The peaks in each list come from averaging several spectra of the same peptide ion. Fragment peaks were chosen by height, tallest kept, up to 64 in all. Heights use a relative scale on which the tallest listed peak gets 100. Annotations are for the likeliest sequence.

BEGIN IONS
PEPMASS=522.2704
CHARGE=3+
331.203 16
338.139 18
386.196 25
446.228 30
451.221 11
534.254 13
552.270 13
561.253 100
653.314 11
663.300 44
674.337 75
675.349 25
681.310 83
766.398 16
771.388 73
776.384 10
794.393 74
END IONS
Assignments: 331.203 -> y3; 446.228 -> y4; 561.253 -> y5; 674.337 -> y6; 771.388 -> y7; 386.196 -> y7++; 338.139 -> b3; 451.221 -> b4; 552.270 -> b5; 681.310 -> b6; 794.393 -> b7; 534.254 -> b5-H2O; 663.300 -> b6-H2O; 776.384 -> b7-H2O; 653.314 -> a6; 766.398 -> a7; 675.349 -> y6 M+1
What it could be:
  EAHITELPLDN[Deamidated]GVR (99%)
Molecular formula: C67H109N19O24
Calculated monoisotopic mass: 1563.7893 Da
Matched intensity: 100%

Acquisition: Organism: Zea mays. Fragmentation was done with CID.